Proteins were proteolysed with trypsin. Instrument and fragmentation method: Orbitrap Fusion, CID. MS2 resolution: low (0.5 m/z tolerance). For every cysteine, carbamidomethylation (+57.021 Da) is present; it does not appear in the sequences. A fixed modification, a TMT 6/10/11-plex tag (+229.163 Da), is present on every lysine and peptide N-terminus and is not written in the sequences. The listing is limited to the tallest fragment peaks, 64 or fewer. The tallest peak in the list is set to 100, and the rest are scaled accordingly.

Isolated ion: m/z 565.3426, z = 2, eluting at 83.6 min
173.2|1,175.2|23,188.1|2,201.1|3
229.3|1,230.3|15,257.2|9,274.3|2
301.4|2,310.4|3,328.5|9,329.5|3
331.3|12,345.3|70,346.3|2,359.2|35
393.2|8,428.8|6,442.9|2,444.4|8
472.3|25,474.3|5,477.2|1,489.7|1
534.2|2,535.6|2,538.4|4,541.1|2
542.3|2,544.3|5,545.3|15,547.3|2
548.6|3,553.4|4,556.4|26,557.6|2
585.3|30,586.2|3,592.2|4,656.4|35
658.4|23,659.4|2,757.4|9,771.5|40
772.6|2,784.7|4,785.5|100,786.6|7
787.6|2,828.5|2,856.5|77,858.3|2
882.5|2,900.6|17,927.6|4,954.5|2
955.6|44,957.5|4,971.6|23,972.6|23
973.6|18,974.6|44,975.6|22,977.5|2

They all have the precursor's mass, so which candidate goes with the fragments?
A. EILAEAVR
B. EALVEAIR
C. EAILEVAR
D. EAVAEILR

A. Matched b and y ion counts: 15 for A, 4 for B, 8 for C and 5 for D.

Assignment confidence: 99%
Peak assignments:
175.2 → y(1)
257.2 → y(2)-NH3
274.3 → y(2)
331.3 → a(1)
345.3 → y(3)
359.2 → b(1)
444.4 → a(2)
472.3 → b(2)
474.3 → y(4)
545.3 → y(5)
556.4 → precursor-H2O++
585.3 → b(3)
586.2 → b(3) isotope
656.4 → b(4)
658.4 → y(6)
659.4 → y(6) isotope
757.4 → a(5)
771.5 → y(7)
772.6 → y(7) isotope
785.5 → b(5)
786.6 → b(5) isotope
856.5 → b(6)
927.6 → a(7)
955.6 → b(7)